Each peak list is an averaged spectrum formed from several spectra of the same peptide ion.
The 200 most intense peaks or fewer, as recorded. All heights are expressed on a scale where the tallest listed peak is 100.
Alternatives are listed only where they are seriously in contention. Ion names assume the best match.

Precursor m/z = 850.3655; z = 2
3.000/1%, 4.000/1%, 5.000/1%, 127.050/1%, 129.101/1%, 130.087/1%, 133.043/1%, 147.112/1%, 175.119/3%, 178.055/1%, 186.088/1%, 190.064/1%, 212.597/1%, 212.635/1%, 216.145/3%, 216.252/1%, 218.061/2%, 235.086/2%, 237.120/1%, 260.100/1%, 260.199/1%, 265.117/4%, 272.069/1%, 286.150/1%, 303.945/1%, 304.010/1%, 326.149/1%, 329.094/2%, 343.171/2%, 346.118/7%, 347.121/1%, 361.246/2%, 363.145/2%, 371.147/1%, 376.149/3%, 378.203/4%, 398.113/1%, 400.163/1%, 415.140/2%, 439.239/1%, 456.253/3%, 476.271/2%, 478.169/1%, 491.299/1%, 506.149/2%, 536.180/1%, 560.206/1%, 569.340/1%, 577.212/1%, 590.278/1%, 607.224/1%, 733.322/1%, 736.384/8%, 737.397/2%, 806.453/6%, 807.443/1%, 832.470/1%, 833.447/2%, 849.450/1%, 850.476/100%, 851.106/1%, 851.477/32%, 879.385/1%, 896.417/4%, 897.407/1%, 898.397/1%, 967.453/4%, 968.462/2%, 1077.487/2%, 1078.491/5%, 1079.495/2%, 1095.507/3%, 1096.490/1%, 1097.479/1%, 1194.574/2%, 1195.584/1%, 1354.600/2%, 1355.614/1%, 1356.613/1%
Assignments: 147.112 y1, 260.199 y2, 361.246 y3, 476.271 y4, 736.384 y6, 896.417 y7, 967.453 y8, 1095.507 y9, 1194.574 y10, 1354.600 y11, 218.061 b2, 346.118 b3, 506.149 b4, 129.101 y1-H2O, 130.087 y1-NH3, 879.385 y7-NH3, 1077.487 y9-H2O, 1078.491 y9-NH3, 733.322 y12-NH3++, 329.094 b3-NH3, 133.043 a1, 190.064 a2, 186.088 int GQ, 376.149 int PYD, 536.180 int C(cam)PYD, 590.278 int PYDTL, 347.121 b3 13C, 737.397 y6 13C, 897.407 y7 13C, 898.397 y7 13C2, 968.462 y8 13C, 1079.495 y9-NH3 13C, 1195.584 y10 13C, 1355.614 y11 13C, 1356.613 y11 13C2
Interpretation: C(cam)GQC(cam)VQAC(cam)PYDTLK (confidence 99%)
Intensity explained: 28% | Bonds covered: 11 of 13 | Protein's organism: Escherichia coli | Residues whose order the peaks leave open: C1-G2, P9-Y10

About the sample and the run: The sample is from Escherichia coli. Spectra were acquired by HCD fragmentation.